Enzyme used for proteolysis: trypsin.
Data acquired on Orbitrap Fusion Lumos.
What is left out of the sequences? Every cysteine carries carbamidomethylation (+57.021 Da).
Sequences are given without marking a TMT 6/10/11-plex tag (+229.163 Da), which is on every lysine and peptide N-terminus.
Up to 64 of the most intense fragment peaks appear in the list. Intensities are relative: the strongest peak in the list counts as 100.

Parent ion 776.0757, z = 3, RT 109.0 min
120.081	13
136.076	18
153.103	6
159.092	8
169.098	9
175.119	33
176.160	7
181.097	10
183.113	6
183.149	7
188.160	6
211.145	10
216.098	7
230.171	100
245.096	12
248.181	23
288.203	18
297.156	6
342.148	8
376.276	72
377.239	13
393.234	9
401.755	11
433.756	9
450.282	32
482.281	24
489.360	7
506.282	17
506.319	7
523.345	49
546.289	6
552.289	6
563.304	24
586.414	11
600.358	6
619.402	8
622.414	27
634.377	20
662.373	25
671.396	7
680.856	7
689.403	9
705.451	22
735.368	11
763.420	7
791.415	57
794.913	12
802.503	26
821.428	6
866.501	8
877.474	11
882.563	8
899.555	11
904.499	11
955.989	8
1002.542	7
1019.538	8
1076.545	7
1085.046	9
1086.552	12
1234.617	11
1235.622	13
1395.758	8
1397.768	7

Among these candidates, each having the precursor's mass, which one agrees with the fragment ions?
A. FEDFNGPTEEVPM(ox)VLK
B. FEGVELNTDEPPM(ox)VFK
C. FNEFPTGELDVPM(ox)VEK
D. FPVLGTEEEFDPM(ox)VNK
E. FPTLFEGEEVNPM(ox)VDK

B, FEGVELNTDEPPM(ox)VFK.

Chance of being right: 0.99
What each peak is: immonium F (120.081), cleaved tag (230.171), internal PPM(ox) (342.148), y1 (376.276), b1 (377.239), y5-CH4SO²⁺ (401.755), y5²⁺ (433.756), y6-CH4SO²⁺ (450.282), y6²⁺ (482.281), b2 (506.282), y2-NH3 (506.319), y2 (523.345), b3 (563.304), y3 (622.414), a4 (634.377), b4 (662.373), y4-CH4SO (705.451), a5 (763.420), b5 (791.415), y5-CH4SO (802.503), y5 (866.501), y6-CH4SO (899.555), b6 (904.499), b9 (1234.617), b9 isotope (1235.622)